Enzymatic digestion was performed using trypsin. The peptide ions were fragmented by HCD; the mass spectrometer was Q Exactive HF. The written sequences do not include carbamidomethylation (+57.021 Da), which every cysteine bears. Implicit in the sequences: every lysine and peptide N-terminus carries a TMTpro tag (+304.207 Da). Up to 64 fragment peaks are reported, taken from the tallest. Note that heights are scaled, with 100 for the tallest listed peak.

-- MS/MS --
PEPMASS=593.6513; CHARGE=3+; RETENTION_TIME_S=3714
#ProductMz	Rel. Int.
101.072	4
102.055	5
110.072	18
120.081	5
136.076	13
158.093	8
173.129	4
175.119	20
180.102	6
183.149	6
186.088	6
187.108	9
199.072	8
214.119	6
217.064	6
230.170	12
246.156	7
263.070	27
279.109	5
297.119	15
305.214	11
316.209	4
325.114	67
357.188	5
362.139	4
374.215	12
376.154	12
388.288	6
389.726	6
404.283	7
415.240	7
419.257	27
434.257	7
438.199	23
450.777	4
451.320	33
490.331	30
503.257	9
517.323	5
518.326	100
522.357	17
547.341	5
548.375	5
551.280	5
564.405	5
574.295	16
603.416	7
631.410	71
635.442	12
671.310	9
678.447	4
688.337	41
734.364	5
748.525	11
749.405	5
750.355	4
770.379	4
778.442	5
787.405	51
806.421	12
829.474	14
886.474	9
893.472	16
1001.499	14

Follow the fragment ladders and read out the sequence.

Neutral precursor mass: 1777.932 Da, from m/z 593.6513 at charge 3+.

Start at 19.018 (water plus a proton) and follow the y series from the C-terminus:
y1 175.119: +156.101 = R
y2 246.156: +71.037 = A
y3 374.215: +128.059 = Q
y4 503.257: +129.042 = E
y5 574.295: +71.038 = A
y6 688.337: +114.042 = N
y7 787.405: +99.068 = V
y8 886.474: +99.069 = V
y9 1001.499: +115.025 = D
From the final y ion to the full peptide (MH+): 777.44 = a gap (residues unknown)

Reading from the N-terminal end, the b series starts at a proton (1.007):
b 419.257: +418.250 = possibly N, or G + G, after taking off the terminal +304.21
b 518.326: +99.069 = V
b 631.410: +113.084 = L/I
b 778.442: +147.032 = M(+15.99)
b 893.472: +115.030 = D

What the steps support is <gap 418.250>VLM[Oxidation]DVVNAEQAR; they leave the rest open. L is written for L/I.

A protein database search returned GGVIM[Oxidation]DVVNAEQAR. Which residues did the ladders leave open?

- [TMTpro]-GG: calculated 418.250, observed 418.250
Peptide mass: 1777.932 Da (calculated).

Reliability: high, 99%
Fragment assignments: 518.326 b3; 631.410 b4; 787.405 y7; 688.337 y6; 490.331 a3; 263.070 internal M[Oxidation]D; 419.257 b2; 175.119 y1; 574.295 y5; 893.472 b6; 1001.499 y9; 829.474 b6-64; 374.215 y3; 376.154 internal IM[Oxidation]D; 305.214 intact tag; 503.257 y4; 886.474 y8; 671.310 y6-17; 158.093 y1-17; 246.156 y2; 603.416 a4; 186.088 internal NA; 214.119 internal VN; 778.442 b5; 357.188 y3-17; 102.055 immonium E; 770.379 y7-17; 362.139 internal M[Oxidation]DV; 101.072 immonium Q